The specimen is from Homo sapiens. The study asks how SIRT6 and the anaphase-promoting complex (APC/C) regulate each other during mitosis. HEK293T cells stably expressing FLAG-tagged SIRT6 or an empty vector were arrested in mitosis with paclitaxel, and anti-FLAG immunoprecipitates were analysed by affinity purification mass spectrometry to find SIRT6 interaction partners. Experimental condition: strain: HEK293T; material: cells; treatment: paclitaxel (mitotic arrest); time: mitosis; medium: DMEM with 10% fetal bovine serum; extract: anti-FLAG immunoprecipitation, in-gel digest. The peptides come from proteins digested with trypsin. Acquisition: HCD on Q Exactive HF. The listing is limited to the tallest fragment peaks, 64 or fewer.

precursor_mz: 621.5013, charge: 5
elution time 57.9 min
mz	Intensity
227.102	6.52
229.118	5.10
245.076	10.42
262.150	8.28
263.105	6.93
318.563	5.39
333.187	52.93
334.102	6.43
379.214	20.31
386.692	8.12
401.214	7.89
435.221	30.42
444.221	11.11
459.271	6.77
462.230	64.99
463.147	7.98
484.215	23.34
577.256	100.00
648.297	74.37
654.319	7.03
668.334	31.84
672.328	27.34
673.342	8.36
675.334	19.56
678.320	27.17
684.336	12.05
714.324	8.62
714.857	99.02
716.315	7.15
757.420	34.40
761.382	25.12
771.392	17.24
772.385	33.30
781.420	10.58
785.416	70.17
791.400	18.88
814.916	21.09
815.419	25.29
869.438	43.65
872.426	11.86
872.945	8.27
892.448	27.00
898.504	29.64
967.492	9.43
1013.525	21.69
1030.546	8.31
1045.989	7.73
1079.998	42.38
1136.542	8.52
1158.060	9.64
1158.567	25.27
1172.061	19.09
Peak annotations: 229.118 internal LD, 245.076 internal ED, 262.150 y2, 333.187 y3, 334.102 internal DW(+31.99), 444.221 y4-H2O, 462.230 y4, 463.147 internal DW(+31.99)E, 484.215 internal PDRD, 577.256 y5, 648.297 y6, 654.319 b6-H2O, 668.334 internal PDRDLA, 672.328 b6, 714.857 y13^2, 757.420 a7, 761.382 y7, 771.392 y14^2, 785.416 b7, 814.916 y15^2, 815.419 y15^2 13C, 872.426 y16^2, 898.504 b8, 1013.525 b9, 1045.989 y18^2, 1079.998 b18^2, 1136.542 b19^2, 1172.061 b20^2
Assignment: GELRDTILDW(+31.99)EDSLPDRDLALADEASR
Estimated confidence: good
Explained intensity: 70%
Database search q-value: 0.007
Taxon: Homo sapiens
Observed mass: 3102.470 Da
Order not shown by the fragments: G1-T6, W10-E11, P15-D18, S26-R27